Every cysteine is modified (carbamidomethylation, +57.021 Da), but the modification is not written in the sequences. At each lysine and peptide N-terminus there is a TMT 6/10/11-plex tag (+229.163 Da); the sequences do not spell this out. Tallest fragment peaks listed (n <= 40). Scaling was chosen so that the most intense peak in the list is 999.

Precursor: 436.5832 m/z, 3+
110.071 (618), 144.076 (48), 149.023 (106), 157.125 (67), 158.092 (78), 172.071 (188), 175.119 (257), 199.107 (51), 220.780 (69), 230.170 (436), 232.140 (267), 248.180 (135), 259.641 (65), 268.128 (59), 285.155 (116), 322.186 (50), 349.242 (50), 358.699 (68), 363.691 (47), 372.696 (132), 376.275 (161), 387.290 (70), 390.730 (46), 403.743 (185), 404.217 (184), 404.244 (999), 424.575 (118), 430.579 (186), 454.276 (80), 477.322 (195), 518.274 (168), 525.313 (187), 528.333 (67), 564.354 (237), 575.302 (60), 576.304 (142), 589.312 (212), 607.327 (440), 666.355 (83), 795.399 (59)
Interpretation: VYDHSTK (confidence 0.95)
Mods: only the fixed ones
Molecular formula: C53[13C]8H96N12[15N]2O17
Monoisotopic mass: 1306.7287 Da
Bond coverage: 4 of 6
Protein match: OmpH family outer membrane protein (DQK91_20255, A0A6P1ZAS1)
Location: 95-101
Organism: Oceanidesulfovibrio marinus
Assignments: 376.275: y1 | 477.322: y2 | 564.354: y3 | 607.327: b3 | 372.696: b4++ | 589.312: b3-H2O | 363.691: b4-H2O++ | 430.579: precursor-H2O+++ | 110.071: Imm-H | 230.170: whole tag

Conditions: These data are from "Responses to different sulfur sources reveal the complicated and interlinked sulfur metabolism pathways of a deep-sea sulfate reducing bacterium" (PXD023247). The biological material was derived from Oceanidesulfovibrio marinus. Sample details: run type: fraction series; strain: CS1; material: cells. Cleaved with trypsin. The instrument in this experiment was Q Exactive Plus; ions were fragmented by HCD.